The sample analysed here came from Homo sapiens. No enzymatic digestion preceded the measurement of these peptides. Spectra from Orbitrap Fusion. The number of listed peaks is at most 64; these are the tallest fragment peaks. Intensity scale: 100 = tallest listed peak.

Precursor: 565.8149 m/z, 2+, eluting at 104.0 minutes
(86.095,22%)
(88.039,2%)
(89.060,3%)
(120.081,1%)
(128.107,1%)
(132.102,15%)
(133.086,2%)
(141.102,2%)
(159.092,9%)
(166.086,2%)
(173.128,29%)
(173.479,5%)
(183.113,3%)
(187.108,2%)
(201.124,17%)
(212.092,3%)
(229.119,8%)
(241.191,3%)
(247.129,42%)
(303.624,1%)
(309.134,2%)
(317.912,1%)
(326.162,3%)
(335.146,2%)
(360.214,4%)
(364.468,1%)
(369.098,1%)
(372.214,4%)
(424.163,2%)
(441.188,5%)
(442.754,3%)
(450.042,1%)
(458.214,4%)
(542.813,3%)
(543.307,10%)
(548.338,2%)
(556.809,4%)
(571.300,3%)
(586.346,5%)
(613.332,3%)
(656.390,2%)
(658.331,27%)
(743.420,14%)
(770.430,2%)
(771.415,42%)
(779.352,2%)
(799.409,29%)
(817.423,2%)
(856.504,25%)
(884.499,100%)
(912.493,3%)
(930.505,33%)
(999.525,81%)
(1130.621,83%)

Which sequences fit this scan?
{"SLWRDLIDL": 0.99}

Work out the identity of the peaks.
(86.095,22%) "Imm-L/I"
(88.039,2%) "Imm-D"
(89.060,3%) "?"
(120.081,1%) "?"
(128.107,1%) "?"
(132.102,15%) "y1"
(133.086,2%) "?"
(141.102,2%) "?"
(159.092,9%) "Imm-W"
(166.086,2%) "?"
(173.128,29%) "a2"
(173.479,5%) "?"
(183.113,3%) "b2-H2O"
(187.108,2%) "?"
(201.124,17%) "b2"
(212.092,3%) "?"
(229.119,8%) "y2-H2O"
(241.191,3%) "?"
(247.129,42%) "y2"
(303.624,1%) "?"
(309.134,2%) "?"
(317.912,1%) "?"
(326.162,3%) "?"
(335.146,2%) "?"
(360.214,4%) "y3"
(364.468,1%) "?"
(369.098,1%) "?"
(372.214,4%) "?"
(424.163,2%) "?"
(441.188,5%) "?"
(442.754,3%) "b7++"
(450.042,1%) "?"
(458.214,4%) "internal WRD"
(542.813,3%) "?"
(543.307,10%) "b4"
(548.338,2%) "?"
(556.809,4%) "precursor-H2O++"
(571.300,3%) "internal LWRD"
(586.346,5%) "?"
(613.332,3%) "?"
(656.390,2%) "?"
(658.331,27%) "b5"
(743.420,14%) "a6"
(770.430,2%) "?"
(771.415,42%) "b6"
(779.352,2%) "?"
(799.409,29%) "?"
(817.423,2%) "?"
(856.504,25%) "a7"
(884.499,100%) "b7"
(912.493,3%) "y7-H2O"
(930.505,33%) "y7"
(999.525,81%) "b8"
(1130.621,83%) "precursor"

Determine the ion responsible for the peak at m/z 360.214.
The ion y3 gives the peak at m/z 360.214; it corresponds to the last 3 residues (IDL), charge 1+.

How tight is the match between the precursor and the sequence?
The calculated m/z is 565.8139, so the error is +1.8 ppm.

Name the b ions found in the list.
b2, b4, b5, b6, b7 and b8.